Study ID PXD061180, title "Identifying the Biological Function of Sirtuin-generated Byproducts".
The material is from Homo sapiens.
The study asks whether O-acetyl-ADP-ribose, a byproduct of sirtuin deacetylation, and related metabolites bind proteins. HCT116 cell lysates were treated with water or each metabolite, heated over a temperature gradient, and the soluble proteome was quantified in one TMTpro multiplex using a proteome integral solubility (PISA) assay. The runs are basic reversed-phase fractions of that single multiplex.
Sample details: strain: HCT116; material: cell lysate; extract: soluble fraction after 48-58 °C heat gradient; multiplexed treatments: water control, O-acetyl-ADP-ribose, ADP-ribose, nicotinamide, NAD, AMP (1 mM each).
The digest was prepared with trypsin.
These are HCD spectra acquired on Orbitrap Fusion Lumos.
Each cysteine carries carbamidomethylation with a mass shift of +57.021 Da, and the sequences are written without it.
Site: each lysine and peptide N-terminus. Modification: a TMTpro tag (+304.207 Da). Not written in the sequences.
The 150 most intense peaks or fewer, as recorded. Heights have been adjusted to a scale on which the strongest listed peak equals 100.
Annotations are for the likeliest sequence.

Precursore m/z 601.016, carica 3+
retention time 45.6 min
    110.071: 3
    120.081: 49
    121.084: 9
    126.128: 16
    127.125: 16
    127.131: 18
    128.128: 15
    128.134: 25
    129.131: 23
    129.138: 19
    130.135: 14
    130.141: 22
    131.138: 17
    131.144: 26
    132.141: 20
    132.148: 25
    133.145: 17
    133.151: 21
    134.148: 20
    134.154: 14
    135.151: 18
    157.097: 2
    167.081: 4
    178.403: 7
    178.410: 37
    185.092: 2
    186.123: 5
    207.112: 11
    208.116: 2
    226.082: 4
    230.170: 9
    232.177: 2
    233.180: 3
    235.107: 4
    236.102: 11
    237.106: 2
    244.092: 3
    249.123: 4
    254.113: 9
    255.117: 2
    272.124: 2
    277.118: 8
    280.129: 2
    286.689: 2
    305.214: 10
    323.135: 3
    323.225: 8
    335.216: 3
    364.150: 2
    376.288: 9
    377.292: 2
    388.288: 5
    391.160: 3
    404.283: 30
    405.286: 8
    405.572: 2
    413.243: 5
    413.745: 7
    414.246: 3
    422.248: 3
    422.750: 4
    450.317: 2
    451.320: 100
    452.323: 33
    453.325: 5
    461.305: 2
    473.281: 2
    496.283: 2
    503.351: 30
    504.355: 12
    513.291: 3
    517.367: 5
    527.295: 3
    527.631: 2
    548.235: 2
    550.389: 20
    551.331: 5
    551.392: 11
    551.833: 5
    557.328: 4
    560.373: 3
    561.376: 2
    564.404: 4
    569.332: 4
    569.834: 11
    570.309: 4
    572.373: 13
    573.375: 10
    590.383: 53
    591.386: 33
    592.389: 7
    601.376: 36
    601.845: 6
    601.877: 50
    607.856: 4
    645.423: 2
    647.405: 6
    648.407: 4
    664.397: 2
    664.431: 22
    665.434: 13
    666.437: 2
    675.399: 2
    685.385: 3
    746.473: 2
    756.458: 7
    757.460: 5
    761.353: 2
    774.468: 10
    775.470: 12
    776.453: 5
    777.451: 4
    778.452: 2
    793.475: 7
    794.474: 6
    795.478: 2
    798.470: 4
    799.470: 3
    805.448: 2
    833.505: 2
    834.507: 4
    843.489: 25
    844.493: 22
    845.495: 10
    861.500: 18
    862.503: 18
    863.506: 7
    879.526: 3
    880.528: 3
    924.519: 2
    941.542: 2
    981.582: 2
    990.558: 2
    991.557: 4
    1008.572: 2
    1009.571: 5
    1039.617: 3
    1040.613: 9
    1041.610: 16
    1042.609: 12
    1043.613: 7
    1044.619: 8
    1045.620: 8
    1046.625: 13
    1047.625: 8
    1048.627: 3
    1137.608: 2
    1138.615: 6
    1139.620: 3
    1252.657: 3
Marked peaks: 451.32 = y_1, 550.39 = y_2, 664.43 = y_3, 793.48 = y_4, 404.28 = b_1, 503.35 = b_2, 590.38 = b_3, 774.47 = b_5, 861.50 = b_6, 1008.57 = b_7, 1137.61 = b_8, 647.41 = y_3-NH3, 775.47 = y_4-H2O, 776.45 = y_4-NH3, 1009.57 = y_6-H2O, 572.37 = b_3-H2O, 756.46 = b_5-H2O, 843.49 = b_6-H2O, 990.56 = b_7-H2O, 376.29 = a_1, 746.47 = a_5, 833.51 = a_6, 157.10 = int(SP-CO), 167.08 = int(SP-H2O), 185.09 = int(SP), 207.11 = int(SF-CO), 226.08 = int(EN-H2O), 235.11 = int(SF), 244.09 = int(EN), 249.12 = int(FE-CO), 254.11 = int(SPS-H2O), 272.12 = int(SPS), 277.12 = int(FE), 364.15 = int(SFE), 391.16 = int(FEN), 548.24 = int(PSSFE), 120.08 = imm F, 305.21 = tag ion, 126.13 = reporter, 127.13 = reporter, 127.13 = reporter, 128.13 = reporter, 128.13 = reporter, 129.13 = reporter, 129.14 = reporter, 130.14 = reporter, 130.14 = reporter, 131.14 = reporter, 131.14 = reporter, 132.14 = reporter, 132.15 = reporter, 133.15 = reporter, 133.15 = reporter, 134.15 = reporter, 134.15 = reporter, 135.15 = reporter, 121.08 = imm F M+1, 208.12 = int(SF-CO) M+1, 255.12 = int(SPS-H2O) M+1, 377.29 = a_1 M+1, 405.29 = b_1 M+1, 452.32 = y_1 M+1, 453.33 = y_1 M+2, 504.36 = b_2 M+1, 551.39 = y_2 M+1, 591.39 = b_3 M+1, 592.39 = b_3 M+2, 648.41 = y_3-NH3 M+1, 665.43 = y_3 M+1, 666.44 = y_3 M+2, 757.46 = b_5-H2O M+1, 777.45 = y_4-NH3 M+1, 778.45 = y_4-NH3 M+2, 794.47 = y_4 M+1, 795.48 = y_4 M+2, 844.49 = b_6-H2O M+1, 845.50 = b_6-H2O M+2, 862.50 = b_6 M+1, 863.51 = b_6 M+2
Match: VVSPSSFENVK
Estimated probability: 99%
Modified residues: only the fixed ones | Chemical formula: C69[13C]14H135N15[15N]4O24 | Calculated monoisotopic mass: 1800.0278 Da | Source protein: Cell division control protein 42 homolog (CDC42, P60953) | Location: 84-94 | Protein's organism: Homo sapiens | Precursor neutral mass: 1800.026 Da | Termini: one end was not made by the enzyme | Order taken from the database: P4-S5